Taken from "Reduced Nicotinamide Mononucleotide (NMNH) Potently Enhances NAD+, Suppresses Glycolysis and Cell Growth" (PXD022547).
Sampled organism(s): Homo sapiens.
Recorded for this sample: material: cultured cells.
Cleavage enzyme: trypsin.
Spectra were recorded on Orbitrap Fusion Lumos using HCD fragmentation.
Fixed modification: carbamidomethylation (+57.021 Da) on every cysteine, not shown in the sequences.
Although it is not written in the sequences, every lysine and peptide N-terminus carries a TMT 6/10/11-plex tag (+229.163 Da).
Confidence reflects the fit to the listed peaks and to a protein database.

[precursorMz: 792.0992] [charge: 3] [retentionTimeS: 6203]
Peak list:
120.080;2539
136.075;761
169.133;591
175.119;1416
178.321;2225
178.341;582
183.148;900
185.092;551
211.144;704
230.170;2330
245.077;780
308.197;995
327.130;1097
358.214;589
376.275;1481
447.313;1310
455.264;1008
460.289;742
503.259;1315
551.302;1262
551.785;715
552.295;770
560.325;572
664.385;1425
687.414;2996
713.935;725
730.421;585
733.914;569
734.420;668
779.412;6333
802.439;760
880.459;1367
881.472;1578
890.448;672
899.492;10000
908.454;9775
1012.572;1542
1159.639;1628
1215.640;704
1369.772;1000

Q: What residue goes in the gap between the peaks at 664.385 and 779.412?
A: The residue mass of aspartate (D) is 115.027, which matches the gap of 115.027.

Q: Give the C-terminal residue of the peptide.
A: Residue: arginine (R).

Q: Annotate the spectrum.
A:
* 120.08 = imm(F)
* 175.12 = y1
* 183.15 = int PL-28
* 211.14 = int PL
* 230.17 = tag ion
* 245.08 = int DE
* 308.20 = int PPL
* 327.13 = int PDN
* 358.21 = int PLF
* 455.26 = int PPLF
* 460.29 = y4
* 551.30 = b3
* 664.39 = b4
* 687.41 = y6
* 733.91 = y13^2
* 734.42 = y13^2+i
* 779.41 = b5
* 802.44 = y7
* 880.46 = a6
* 890.45 = b6-18
* 899.49 = y8
* 908.45 = b6
* 1012.57 = y9
* 1159.64 = y10
* 1215.64 = b9
* 1369.77 = y12

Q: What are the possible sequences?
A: SFSLDEPPLFIPDNIATIR
ID confidence: 99%

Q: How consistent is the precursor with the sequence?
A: The m/z should be 792.1000 in theory, so the error is -1.1 ppm.

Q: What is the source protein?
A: PHD finger protein 3 (PHF3, Q92576), residues 680 to 698.

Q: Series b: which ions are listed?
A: b3, b4, b5, b6 and b9.